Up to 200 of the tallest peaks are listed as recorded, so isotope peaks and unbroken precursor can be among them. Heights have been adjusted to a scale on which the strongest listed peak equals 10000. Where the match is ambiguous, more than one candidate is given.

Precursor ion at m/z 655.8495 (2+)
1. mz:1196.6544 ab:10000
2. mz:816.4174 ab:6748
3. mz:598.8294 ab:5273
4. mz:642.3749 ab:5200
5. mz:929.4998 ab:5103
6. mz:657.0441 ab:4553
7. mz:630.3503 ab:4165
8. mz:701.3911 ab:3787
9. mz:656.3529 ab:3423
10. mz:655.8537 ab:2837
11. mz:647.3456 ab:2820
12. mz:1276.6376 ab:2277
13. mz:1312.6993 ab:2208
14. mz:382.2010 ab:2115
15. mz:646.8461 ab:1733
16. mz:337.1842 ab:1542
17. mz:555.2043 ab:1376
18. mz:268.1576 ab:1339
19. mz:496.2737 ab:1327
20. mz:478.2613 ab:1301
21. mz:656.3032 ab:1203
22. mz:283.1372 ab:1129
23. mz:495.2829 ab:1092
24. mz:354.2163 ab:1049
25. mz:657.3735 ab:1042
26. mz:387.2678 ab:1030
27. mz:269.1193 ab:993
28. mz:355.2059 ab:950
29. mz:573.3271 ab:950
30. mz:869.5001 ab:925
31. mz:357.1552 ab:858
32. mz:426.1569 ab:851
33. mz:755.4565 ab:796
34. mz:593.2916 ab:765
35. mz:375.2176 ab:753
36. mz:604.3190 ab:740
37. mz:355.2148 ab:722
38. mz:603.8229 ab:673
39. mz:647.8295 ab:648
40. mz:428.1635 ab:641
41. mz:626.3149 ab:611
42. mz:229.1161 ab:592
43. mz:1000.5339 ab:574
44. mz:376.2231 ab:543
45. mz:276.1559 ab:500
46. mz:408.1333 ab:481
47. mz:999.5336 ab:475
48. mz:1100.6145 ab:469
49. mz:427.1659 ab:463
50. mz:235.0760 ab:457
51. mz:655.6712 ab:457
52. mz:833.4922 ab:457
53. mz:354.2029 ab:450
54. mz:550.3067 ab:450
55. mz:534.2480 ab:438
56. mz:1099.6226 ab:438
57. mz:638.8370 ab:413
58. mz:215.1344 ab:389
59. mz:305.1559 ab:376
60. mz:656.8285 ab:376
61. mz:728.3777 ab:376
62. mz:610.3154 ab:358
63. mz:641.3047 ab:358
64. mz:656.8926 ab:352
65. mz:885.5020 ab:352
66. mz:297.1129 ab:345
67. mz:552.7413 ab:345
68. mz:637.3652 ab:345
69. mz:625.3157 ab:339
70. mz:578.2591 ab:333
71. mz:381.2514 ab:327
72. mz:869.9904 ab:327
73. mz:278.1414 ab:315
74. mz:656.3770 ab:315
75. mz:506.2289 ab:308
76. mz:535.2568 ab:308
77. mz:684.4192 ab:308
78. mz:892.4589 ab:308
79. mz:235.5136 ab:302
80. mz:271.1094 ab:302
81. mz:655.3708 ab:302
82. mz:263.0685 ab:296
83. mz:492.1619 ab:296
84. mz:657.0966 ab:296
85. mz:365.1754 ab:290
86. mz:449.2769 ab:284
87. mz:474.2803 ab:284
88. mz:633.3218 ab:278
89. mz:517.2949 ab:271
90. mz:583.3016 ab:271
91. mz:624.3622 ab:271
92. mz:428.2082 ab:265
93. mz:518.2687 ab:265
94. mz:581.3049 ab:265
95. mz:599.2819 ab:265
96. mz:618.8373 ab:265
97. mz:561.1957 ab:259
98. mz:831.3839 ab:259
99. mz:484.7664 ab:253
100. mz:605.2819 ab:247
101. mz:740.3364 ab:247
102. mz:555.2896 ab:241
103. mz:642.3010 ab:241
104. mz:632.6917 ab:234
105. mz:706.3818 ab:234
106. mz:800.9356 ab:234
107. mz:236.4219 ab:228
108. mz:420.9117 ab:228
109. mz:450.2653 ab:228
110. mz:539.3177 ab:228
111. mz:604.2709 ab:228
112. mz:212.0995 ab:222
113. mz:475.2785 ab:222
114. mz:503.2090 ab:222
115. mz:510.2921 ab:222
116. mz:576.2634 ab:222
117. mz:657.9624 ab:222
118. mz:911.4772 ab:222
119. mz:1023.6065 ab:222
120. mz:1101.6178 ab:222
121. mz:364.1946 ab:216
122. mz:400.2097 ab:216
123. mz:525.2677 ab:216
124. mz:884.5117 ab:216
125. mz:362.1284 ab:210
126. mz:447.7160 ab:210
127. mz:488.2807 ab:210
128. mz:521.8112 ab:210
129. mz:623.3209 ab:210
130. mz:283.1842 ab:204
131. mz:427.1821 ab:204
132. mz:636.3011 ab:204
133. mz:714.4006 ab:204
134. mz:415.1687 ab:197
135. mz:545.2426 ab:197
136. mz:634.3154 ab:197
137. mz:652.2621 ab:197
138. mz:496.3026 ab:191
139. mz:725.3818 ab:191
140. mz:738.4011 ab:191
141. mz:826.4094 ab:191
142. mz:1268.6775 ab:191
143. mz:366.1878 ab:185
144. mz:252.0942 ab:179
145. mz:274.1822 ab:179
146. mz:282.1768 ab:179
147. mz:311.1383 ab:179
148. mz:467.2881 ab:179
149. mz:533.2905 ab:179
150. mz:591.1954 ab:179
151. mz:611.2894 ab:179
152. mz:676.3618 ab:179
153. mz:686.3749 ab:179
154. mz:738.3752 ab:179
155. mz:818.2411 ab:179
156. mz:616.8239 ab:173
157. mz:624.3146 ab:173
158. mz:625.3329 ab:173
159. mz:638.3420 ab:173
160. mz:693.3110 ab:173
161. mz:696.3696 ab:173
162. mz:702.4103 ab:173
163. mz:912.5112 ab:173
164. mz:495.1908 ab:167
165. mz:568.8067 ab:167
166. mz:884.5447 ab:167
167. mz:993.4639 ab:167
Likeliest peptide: NPGLIDAGADLVR
Certainty: 99%
Next best: none
Calculated monoisotopic mass: 1309.6990 Da | Error: -11.1 ppm | Share of listed intensity explained: 48% | Bonds covered: 10 of 12
Peak labels: b2+ at 212.0995; ID internal at 229.1161; b3-NH3+ at 252.0942; b3+ at 269.1193; y2+ at 274.1822; b4-H2O+ at 364.1946; b4-NH3+ at 365.1754; b4+ at 382.2010; y3+ at 387.2678; b5-NH3+ at 478.2613; b5+ at 495.2829; PGLID internal at 496.2737; y11++ at 550.3067; y5+ at 573.3271; b6-NH3+ at 593.2916; y12++ at 598.8294; b6+ at 610.3154; y6+ at 630.3503; precursor-H2O++ at 646.8461; precursor-NH3++ at 647.3456; precursor++ at 655.8537; precursor++ isotope at 656.3529; y7+ at 701.3911; b8+ at 738.3752; y8+ at 816.4174; y9-H2O+ at 911.4772; y9+ at 929.4998; y11+ at 1099.6226; y12+ at 1196.6544
Probable second peptide in the scan: FYDELPAVVEK, 2+, precursor 655.33. Ions: b2+ at 311.1383; y3+ at 375.2176; b4+ at 555.2043; y6+ at 642.3749; y7+ at 755.4565

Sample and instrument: The digest was prepared with trypsin.